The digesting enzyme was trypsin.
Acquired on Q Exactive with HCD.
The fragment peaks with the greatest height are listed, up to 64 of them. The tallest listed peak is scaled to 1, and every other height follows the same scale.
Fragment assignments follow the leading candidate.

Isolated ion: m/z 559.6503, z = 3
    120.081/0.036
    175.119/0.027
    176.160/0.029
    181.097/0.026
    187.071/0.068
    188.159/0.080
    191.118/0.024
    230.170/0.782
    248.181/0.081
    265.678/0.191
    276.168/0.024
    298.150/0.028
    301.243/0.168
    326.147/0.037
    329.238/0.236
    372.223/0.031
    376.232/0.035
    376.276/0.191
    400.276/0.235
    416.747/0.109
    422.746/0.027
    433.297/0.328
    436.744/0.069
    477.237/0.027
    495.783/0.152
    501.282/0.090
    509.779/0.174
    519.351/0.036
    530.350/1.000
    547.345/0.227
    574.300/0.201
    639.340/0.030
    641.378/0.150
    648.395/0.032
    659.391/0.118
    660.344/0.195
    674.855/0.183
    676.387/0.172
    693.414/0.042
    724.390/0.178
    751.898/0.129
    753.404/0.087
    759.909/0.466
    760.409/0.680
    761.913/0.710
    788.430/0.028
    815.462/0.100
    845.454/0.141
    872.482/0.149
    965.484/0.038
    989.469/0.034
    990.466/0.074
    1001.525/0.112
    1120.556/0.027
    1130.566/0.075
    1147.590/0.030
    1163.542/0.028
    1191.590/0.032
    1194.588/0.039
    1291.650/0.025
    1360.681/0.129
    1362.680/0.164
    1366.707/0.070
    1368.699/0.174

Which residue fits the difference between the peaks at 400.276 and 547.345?
The gap comes to 147.069. The residue that fits is phenylalanine (F), residue mass 147.068.

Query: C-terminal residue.
It is lysine (K).

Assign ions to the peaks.
376.276	y1
433.297	y2
530.350	y3
265.678	y3++
659.391	y4
788.430	y5
845.454	y6
501.282	y7++
639.340	y9++
674.855	y10++
329.238	b1
400.276	b2
547.345	b3
676.387	b4
416.747	b5++
509.779	b7++
1147.590	b8
574.300	b8++
641.378	y4-H2O
815.462	b5-NH3
872.482	b6-NH3
436.744	b6-NH3++
1001.525	b7-NH3
1130.566	b8-NH3
301.243	a1
519.351	a3
648.395	a4
187.071	internal GE
120.081	F immonium
230.170	whole tag

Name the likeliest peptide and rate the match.
(tmt)-VAFERGEEPGK(tmt), 0.99

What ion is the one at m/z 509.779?
The ion at m/z 509.779 is b7++, corresponding to the first 7 residues (VAFERGE), charge 2+.

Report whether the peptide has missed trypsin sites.
Missed sites: 1, after R5.

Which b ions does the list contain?
b1, b2, b3, b4, b5, b7 and b8.